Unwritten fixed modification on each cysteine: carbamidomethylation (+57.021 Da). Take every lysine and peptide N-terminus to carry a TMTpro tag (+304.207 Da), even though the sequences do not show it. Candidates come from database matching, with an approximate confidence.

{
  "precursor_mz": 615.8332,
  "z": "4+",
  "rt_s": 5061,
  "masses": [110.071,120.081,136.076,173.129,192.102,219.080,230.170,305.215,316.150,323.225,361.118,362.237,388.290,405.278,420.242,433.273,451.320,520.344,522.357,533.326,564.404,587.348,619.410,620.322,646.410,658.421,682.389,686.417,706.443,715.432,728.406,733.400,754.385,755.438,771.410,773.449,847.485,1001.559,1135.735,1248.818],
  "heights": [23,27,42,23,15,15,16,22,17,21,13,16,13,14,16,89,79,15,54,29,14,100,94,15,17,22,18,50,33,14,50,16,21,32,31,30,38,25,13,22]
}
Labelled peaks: 451.320: y1 +K; 522.357: y2 +A; 619.410: y3 +P; 706.443: y4 +S; 362.237: b1 +G; 433.273: b2 +A; 587.348: b4 +PG; 686.417: b5 +V; 773.449: b6 +S; 1001.559: b8 +ID; 755.438: b6-H2O; 405.278: a2; 658.421: a5; 219.080: int. MS; 316.150: int. SID; 361.118: int. DMN; 136.076: Imm-Y; 305.215: intact tag
Interpretation: GAPGVSIDMNITYMSPAK (confidence 99%)
Modifications: only the fixed ones
Formula: C96[13C]14H180N22[15N]4O32S2
Monoisotopic mass: 2459.3049 Da
Share of listed intensity explained: 62%
Cleavages seen: 10 of 17
Source protein: Acyl-coenzyme A thioesterase 13 (Acot13, A6KLF5)
Taxon: Rattus norvegicus
Neutral mass: 2459.304 Da
Residues whose order the peaks leave open: P3-G4, I7-D8, M9-M14

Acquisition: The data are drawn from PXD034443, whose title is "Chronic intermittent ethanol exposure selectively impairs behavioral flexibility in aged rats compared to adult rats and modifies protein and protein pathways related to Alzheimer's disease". Source organism: Rattus norvegicus. Experimental condition: material: hippocampus; time: aged (70 weeks old at start); tmt mix: ethanol gavage and water gavage rats; fraction: 9. Digestion enzyme: trypsin. Tandem mass spectra were obtained on Q Exactive HF.